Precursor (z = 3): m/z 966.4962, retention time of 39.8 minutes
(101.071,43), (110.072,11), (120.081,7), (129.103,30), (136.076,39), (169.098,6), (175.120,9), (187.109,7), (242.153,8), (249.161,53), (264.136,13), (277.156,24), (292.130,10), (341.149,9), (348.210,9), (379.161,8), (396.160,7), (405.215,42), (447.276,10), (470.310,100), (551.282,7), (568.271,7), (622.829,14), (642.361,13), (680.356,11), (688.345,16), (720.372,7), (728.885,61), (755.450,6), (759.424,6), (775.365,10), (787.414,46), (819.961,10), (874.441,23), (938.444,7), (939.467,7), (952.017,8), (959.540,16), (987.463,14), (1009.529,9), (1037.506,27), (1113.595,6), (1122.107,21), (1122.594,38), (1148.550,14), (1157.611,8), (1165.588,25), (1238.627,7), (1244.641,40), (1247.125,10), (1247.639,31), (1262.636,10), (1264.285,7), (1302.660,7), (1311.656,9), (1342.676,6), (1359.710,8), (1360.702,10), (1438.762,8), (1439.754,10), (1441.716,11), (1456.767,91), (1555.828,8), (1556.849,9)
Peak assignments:
101.071 Q immonium
110.072 H immonium
120.081 F immonium
136.076 Y immonium
175.120 y1+
249.161 a2+
264.136 internal QY-CO
277.156 b2+
292.130 internal QY
341.149 internal PEN
379.161 internal QYS
405.215 b3+
447.276 internal PLHV
470.310 y4+
551.282 internal PENPL
568.271 b4+
622.829 y11-H2O++
642.361 y6+
680.356 y12++
688.345 internal PENPLH
720.372 y13-NH3++
728.885 y13++
755.450 y7+
874.441 y23+++
952.017 y17++
959.540 y9+
1148.550 b20-NH3++
1165.588 y21++
1238.627 y22-NH3++
1244.641 y11-H2O+
1247.125 y22++
1262.636 y11+
1302.660 y23-NH3++
1342.676 y12-NH3+
1359.710 y12+
1438.762 y13-H2O+
1439.754 y13-NH3+
1441.716 b12+
1456.767 y13+
1555.828 y14+
Interpretation: YLQYSPENPLHVPPW(+15.99)TGFIGDPVVR [likely]
Precursor neutral mass: 2896.467 Da

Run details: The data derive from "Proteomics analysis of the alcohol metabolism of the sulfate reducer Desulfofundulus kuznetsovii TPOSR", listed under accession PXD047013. The sample comes from Desulfofundulus sp. TPOSR. Sample conditions: strain: TPOSR (DSM 110707); genome: GCF_011393055.1; material: cells; treatment: lactate (20 mM) as electron donor; time: mid-exponential phase. The proteins had been digested by trypsin. Acquired on Orbitrap Exploris 480 with HCD.